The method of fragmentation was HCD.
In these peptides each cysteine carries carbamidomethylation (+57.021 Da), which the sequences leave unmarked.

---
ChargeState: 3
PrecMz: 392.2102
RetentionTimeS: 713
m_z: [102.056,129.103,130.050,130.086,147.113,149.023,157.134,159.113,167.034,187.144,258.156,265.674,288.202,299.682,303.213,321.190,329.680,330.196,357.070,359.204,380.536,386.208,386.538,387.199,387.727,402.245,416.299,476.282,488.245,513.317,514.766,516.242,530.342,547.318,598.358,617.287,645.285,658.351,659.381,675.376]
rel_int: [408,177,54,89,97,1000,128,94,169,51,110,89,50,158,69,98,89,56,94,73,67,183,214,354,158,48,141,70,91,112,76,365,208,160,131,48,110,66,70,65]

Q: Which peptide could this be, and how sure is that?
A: {"RTEEENLRK": "highly likely, 90%"}

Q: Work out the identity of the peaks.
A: 102.056 imm E, 516.242 b(4), 387.199 b(3), 386.538 precursor-17^3, 530.342 y(4), 386.208 precursor-18^3, 129.103 y(1)-18, 416.299 y(3), 513.317 y(4)-17, 258.156 b(2), 645.285 b(5), 321.190 y(5)-18^2, 147.113 y(1), 488.245 a(4), 265.674 y(4)^2, 130.086 y(1)-17, 359.204 a(3), 659.381 y(5), 303.213 y(2), 330.196 y(5)^2, 617.287 a(5)

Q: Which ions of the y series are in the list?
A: y1, y2, y3, y4 and y5.

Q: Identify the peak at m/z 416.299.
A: That's y(3) at m/z 416.299, in other words the last 3 residues (LRK), charge 1+.

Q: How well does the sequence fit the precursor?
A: The mass error is -1.2 ppm, as the calculated m/z is 392.2107.

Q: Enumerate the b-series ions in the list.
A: b2, b3, b4 and b5.